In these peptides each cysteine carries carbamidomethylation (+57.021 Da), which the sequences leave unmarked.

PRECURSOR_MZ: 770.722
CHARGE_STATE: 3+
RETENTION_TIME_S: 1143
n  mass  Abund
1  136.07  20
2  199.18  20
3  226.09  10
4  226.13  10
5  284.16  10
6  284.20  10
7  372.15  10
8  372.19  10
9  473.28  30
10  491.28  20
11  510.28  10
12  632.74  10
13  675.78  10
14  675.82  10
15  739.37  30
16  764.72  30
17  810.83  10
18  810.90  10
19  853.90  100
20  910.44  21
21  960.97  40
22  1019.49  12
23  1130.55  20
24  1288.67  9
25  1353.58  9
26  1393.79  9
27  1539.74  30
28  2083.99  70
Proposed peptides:
1. LLYTISTGQNPTGSCLSADRR [60%]
2. something else [40%]
Neutral mass: 2309.144 Da
Annotated peaks: 853.90 is y_16^2, 910.44 is y_17^2, 960.97 is y_18^2, 2083.99 is y_19, 491.28 is b_4, 473.28 is b_4-H2O, 199.18 is a_2, 764.72 is precursor-H2O^3, 136.07 is Y immonium

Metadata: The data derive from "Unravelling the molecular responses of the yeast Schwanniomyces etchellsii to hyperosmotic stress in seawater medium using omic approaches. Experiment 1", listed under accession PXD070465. Proteins were subjected to digestion with trypsin. Data acquired on TripleTOF 6600+.